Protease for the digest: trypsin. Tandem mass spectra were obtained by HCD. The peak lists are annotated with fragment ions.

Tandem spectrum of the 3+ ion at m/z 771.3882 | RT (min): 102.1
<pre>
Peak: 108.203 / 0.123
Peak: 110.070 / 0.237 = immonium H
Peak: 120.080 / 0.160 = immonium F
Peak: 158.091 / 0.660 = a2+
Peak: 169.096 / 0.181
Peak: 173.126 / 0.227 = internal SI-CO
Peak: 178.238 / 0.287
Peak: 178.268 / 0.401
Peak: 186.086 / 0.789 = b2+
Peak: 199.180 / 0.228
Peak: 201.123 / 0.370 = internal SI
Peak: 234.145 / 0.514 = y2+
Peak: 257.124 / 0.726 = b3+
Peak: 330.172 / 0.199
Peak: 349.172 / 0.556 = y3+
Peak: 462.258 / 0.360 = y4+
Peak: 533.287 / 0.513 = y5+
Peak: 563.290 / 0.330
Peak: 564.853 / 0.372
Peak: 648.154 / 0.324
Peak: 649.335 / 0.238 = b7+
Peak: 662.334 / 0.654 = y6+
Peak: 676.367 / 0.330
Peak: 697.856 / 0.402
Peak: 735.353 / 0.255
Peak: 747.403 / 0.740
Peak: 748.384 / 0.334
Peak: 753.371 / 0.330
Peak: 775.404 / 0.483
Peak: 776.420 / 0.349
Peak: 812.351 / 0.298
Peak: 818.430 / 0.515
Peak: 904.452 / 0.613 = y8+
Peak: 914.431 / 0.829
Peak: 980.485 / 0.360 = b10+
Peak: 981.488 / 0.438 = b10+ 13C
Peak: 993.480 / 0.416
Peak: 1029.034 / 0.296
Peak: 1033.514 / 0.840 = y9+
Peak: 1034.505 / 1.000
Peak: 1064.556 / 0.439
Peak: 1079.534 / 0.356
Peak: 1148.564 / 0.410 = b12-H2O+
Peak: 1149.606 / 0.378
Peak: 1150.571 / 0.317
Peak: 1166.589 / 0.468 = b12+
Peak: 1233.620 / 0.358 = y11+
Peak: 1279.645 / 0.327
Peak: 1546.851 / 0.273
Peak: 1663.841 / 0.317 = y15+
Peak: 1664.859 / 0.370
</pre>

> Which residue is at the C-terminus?
Lysine, symbol K.

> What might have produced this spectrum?
* NAAAIAHPSFVSIEEIEAIDSK (very likely, 90%)

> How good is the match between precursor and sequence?
The error is -11.6 ppm, given a calculated m/z of 771.3971.

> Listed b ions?
b2, b3, b7, b10 and b12.